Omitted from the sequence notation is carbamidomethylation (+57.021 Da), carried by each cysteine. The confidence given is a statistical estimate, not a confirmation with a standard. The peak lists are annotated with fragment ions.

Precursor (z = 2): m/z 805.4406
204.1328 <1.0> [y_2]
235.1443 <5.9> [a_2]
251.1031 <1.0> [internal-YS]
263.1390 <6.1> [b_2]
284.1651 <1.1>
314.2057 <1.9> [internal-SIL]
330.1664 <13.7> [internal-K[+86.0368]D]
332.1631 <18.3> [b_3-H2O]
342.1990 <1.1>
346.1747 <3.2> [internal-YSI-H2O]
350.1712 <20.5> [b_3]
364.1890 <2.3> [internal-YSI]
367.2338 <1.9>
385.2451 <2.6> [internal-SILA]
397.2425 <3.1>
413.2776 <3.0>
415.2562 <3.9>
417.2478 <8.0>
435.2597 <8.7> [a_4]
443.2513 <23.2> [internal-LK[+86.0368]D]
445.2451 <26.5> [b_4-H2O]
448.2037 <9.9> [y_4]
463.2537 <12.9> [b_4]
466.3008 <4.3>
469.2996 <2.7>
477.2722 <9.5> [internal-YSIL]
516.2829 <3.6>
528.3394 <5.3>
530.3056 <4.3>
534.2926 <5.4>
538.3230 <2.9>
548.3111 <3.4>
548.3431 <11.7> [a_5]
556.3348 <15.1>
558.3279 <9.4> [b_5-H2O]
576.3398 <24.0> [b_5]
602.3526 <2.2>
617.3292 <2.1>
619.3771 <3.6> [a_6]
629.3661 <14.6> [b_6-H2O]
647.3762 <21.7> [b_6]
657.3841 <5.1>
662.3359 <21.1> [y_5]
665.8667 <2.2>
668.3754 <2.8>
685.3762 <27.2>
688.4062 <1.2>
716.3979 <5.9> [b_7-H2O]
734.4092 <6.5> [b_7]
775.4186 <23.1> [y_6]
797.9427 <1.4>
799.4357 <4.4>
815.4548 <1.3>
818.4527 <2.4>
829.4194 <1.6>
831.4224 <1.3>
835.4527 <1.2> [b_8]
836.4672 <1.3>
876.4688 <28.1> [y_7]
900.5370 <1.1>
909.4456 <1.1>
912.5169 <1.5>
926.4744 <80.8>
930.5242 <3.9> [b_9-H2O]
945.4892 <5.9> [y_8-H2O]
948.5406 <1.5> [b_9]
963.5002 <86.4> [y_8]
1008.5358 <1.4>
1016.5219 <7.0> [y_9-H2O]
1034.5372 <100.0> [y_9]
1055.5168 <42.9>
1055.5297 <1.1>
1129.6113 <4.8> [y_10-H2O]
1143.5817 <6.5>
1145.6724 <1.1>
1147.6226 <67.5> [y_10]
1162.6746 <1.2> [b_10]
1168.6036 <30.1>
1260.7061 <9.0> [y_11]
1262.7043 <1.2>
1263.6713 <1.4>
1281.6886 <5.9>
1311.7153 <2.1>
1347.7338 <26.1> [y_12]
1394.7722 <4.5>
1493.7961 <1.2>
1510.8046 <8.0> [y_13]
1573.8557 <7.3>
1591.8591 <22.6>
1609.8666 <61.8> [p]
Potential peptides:
* VYSILASTLK[+86.0368]DEGK, 0.90
Modifications: hydroxyisobutyrylation on K10
Formula: C72H120N16O25
Precursor mass error: +3.5 ppm
Protein: WD repeat-containing protein 1 (Wdr1, O88342)
Organism: Mus musculus
Residues the ladder does not order: D11-E12, G13-K14

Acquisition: The sample is from Mus musculus. Experimental condition: material: kidney. The digesting enzyme was trypsin. The measurements were made on timsTOF Pro. Multiply charged fragments may be listed at their singly charged m/z, since the data were charge-deconvoluted.